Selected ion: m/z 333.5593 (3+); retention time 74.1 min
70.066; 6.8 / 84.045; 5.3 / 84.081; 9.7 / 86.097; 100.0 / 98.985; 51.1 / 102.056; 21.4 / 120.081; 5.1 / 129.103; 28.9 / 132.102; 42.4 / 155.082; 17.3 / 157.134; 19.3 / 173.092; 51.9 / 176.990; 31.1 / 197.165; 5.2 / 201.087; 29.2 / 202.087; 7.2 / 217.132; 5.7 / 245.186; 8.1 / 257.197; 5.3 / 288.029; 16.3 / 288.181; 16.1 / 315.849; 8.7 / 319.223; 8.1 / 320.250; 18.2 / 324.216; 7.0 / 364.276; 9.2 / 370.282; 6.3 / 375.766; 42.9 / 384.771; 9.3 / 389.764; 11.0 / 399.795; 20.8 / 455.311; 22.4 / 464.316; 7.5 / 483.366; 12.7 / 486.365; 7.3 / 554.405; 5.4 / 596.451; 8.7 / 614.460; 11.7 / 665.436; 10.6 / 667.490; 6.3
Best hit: AEALKKLIL
Conf.: 99%
Mods: none; Precursor error: +2.5 ppm; Bond coverage: 7 of 8; Source protein: DNA replication licensing factor MCM4 (MCM4, P33991); Protein positions: 802-810; Precursor neutral mass: 997.656 Da; Order taken from the database: K6-L7
Marked peaks: 84.045 -> E-H2O immonium, 84.081 -> K-NH3 immonium, 86.097 -> L/I immonium, 102.056 -> E immonium, 132.102 -> y1, 173.092 -> a2, 201.087 -> b2, 245.186 -> y2, 257.197 -> internal KK, 364.276 -> y6 2+, 370.282 -> internal LKK, 399.795 -> y7 2+, 455.311 -> y8-H2O 2+, 464.316 -> y8 2+, 483.366 -> internal LKKL, 486.365 -> y4, 614.460 -> y5

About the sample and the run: The sample was sourced from Homo sapiens. Sample details: strain: HAP1; material: cultured cells; extract: HLA class I immunopeptides (W6/32 immunoprecipitation). The samples were not digested with a protease. Measured on Q Exactive HF (HCD).